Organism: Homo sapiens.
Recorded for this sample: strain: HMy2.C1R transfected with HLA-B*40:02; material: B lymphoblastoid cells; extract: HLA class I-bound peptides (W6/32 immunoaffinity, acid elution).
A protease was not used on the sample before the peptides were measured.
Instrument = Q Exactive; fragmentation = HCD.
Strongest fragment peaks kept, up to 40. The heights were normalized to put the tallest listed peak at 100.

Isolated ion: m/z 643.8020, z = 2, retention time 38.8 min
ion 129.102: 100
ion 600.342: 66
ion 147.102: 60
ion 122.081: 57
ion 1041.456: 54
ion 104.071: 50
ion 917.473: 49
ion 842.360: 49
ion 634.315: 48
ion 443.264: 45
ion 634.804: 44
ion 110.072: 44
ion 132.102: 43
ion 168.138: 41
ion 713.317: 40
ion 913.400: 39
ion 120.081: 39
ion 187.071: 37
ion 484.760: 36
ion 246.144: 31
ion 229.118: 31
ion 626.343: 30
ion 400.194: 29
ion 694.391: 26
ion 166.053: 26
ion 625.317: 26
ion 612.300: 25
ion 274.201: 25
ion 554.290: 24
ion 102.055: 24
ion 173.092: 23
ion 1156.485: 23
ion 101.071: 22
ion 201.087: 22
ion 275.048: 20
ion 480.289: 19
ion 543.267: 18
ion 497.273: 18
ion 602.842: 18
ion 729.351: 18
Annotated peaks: 132.102 y1, 246.144 y2, 400.194 b3, 713.317 b6, 842.360 b7, 913.400 b8, 1041.456 b9, 229.118 y2-17, 634.804 prec-18^2, 101.071 Imm-Q, 102.055 Imm-E
Call: RENPSEEAQNL, high, 99%
Modified residues: none
Molecular formula: C51H83N17O22
Calculated mass: 1285.5899 Da
Cleavages seen: 6 of 10
Protein: Splicing factor 3A subunit 3 (SF3A3, Q12874)
Position in protein: 117-127